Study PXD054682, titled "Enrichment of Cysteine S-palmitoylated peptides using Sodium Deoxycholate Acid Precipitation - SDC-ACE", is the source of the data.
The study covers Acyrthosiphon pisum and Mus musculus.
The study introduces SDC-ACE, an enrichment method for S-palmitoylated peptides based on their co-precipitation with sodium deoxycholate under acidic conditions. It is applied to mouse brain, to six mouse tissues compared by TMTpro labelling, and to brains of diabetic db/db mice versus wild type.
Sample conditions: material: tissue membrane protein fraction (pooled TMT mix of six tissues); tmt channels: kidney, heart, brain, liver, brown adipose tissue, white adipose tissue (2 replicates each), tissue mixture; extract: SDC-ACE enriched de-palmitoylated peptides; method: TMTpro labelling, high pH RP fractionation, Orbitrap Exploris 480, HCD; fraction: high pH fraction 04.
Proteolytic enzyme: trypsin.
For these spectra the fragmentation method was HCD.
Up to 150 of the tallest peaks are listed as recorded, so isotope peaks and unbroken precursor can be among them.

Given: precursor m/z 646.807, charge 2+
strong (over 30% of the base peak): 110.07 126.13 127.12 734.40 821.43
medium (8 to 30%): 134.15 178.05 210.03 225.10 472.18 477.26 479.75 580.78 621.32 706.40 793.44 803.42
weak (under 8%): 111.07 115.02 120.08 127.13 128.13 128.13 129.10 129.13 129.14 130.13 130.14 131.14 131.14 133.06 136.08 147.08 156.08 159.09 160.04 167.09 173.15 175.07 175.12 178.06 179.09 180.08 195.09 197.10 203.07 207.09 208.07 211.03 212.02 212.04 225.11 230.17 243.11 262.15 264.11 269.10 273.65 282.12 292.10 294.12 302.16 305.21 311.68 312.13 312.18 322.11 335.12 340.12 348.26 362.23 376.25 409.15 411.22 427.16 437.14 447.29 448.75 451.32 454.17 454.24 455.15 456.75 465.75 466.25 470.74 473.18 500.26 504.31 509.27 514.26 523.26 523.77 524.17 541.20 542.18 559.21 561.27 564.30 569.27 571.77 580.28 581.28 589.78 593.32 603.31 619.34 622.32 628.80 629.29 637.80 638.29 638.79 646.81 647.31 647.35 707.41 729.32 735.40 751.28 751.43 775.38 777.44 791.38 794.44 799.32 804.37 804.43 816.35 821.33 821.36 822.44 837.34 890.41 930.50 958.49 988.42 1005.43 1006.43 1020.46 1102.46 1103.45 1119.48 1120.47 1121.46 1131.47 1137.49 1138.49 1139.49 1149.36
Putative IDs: {"[+304.2071]-GDSGLSHSDN": "99%"}
Mods: a TMTpro tag on the N-terminus
Elemental formula: C45[13C]7H82N14[15N]2O22
Cleavages seen: 9 of 9
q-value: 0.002
From protein: Cytochrome P450 4B1 (Cyp4b1, Q64462)
Measured neutral mass: 1291.599 Da
Termini: one end was not made by the enzyme
Stretches of unproven order: none
Annotation:
110.07 → immonium H
111.07 → immonium H isotope
126.13 → tag reporter
127.12 → tag reporter
127.13 → tag reporter
128.13 → tag reporter
128.13 → tag reporter
129.13 → tag reporter
129.14 → tag reporter
130.13 → tag reporter
130.14 → tag reporter
131.14 → tag reporter
131.14 → tag reporter
134.15 → tag reporter
175.07 → DS-28 internal
197.10 → SH-28 internal
203.07 → DS internal
207.09 → SH-18 internal
225.10 → SH internal
294.12 → SHS-18 internal
305.21 → whole tag
312.13 → SHS internal
322.11 → HSD-18 internal
335.12 → y3
340.12 → HSD internal
362.23 → b1
427.16 → SHSD internal
454.17 → y4-18
455.15 → y4-17
470.74 → b7-18^2
472.18 → y4
473.18 → y4 isotope
477.26 → b2
479.75 → b7^2
514.26 → b8-18^2
523.26 → b8^2
523.77 → b8^2 isotope
541.20 → y5-18
542.18 → y5-17
559.21 → y5
564.30 → b3
571.77 → b9-18^2
580.78 → b9^2
581.28 → b9^2 isotope
593.32 → a4
603.31 → b4-18
621.32 → b4
622.32 → b4 isotope
637.80 → parent-18^2
638.29 → parent-17^2
638.79 → parent-17^2 isotope
646.81 → parent^2
647.31 → parent^2 isotope
706.40 → a5
707.41 → a5 isotope
729.32 → y7
734.40 → b5
735.40 → b5 isotope
793.44 → a6
794.44 → a6 isotope
799.32 → y8-17
803.42 → b6-18
804.43 → b6-18 isotope
816.35 → y8
821.43 → b6
822.44 → b6 isotope
930.50 → a7
958.49 → b7